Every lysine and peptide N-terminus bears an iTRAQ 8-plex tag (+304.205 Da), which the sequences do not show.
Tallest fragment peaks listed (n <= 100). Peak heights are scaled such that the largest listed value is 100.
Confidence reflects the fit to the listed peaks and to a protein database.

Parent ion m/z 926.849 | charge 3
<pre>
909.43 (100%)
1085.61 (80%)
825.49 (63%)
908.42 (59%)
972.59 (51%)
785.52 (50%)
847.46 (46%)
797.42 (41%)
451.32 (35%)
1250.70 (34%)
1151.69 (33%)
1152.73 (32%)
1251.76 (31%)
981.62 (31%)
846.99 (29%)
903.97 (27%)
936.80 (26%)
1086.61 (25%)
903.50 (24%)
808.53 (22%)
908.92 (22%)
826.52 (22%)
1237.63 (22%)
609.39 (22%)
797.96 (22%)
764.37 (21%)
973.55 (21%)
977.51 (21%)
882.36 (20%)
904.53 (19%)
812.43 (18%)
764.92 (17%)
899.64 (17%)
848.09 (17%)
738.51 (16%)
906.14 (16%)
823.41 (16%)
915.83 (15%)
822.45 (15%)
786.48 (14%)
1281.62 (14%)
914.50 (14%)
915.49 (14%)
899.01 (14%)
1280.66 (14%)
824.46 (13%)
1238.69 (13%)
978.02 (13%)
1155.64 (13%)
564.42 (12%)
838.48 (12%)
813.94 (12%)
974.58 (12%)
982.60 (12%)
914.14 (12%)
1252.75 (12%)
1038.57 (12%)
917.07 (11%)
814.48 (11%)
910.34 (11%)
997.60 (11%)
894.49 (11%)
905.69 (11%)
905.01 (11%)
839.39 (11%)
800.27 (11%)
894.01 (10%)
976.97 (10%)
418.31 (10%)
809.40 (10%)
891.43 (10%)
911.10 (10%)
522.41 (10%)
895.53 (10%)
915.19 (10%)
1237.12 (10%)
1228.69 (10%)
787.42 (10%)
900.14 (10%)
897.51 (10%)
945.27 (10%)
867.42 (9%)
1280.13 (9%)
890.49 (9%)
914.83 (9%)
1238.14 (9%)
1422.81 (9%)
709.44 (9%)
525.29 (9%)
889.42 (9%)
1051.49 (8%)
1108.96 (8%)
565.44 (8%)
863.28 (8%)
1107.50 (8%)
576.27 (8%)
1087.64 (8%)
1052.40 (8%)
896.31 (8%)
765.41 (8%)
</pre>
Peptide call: IFGYPVGIVGNN(+0.98)GVLFSESAK as its M+1 isotope - 40% / IFGYPVGIVGN(+0.98)NGVLFSESAK as its M+1 isotope - 25% / IFGYPVGIVGN(+0.98)N(+0.98)GVLFSESAK - 20% / other - 15%
Protein match: Methylcrotonoyl-CoA carboxylase beta chain, mitochondrial (MCCC2, Q9HCC0); Neutral mass: 2777.525 Da (M+1 peak)
Peak assignments for the leading candidate: 418.31: b1; 451.32: y1; 522.41: y2; 609.39: y3; 738.51: y4; 764.37: y12++; 785.52: b4; 786.48: b4 isotope; 797.42: b13++; 813.94: y13++; 825.49: y5; 826.52: y5 isotope; 847.46: b14++; 899.01: y15++; 903.50: b15++; 972.59: y6; 973.55: y6 isotope; 981.62: b6; 982.60: b6 isotope; 1038.57: b7; 1085.61: y7; 1086.61: y7 isotope; 1151.69: b8; 1250.70: b9; 1251.76: b9 isotope

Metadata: The sample analysed here came from Homo sapiens. Sample details: material: brain frontal lobe extract; clinical group: non-dementia postmortem; extract: streptavidin affinity capture eluate with biotinylated somatostatin peptide baits; mixed baits: SST28, SST14, SST14Δ7–10 control. Protease: trypsin. Acquisition: CID on Orbitrap Fusion ETD. MS2 resolution: low (0.5 m/z tolerance).